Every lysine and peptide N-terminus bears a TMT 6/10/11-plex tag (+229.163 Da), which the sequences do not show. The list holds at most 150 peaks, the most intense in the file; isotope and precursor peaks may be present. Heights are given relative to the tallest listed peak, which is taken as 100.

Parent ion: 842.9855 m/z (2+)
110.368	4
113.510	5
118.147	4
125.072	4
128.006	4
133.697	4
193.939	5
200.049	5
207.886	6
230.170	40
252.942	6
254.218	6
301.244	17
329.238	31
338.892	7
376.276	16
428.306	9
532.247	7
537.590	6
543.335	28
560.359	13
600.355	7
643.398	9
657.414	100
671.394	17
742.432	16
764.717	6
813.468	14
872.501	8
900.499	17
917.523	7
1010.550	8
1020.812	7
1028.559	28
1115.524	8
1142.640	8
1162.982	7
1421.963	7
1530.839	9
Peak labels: 376.276 -> y1+; 560.359 -> y3+; 657.414 -> y4+; 872.501 -> y6+; 1142.640 -> y10+; 329.238 -> b1+; 428.306 -> b2+; 543.335 -> b3+; 600.355 -> b4+; 671.394 -> b5+; 742.432 -> b6+; 813.468 -> b7+; 900.499 -> b8+; 1028.559 -> b9+; 1010.550 -> b9-H2O+; 301.244 -> a1+; 643.398 -> a5+; 230.170 -> intact tag
Top hit: VVN[Deamidated]GAAASQPPSK
ID confidence: firm
Formula: C68[13C]8H127N17[15N]2O23
Matched intensity: 76%
Cleavages seen: 11 of 12
Protein: Splicing factor 3B subunit 1 (SF3B1, A0A8C0MSS3)
Protein positions: 183-195
Species: Canis lupus
Order taken from the database: P11-S12

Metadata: The sample material stems from Canis lupus familiaris. Sample details: strain: MDCK-II. Proteolysis: trypsin. Spectra from Orbitrap Fusion Lumos.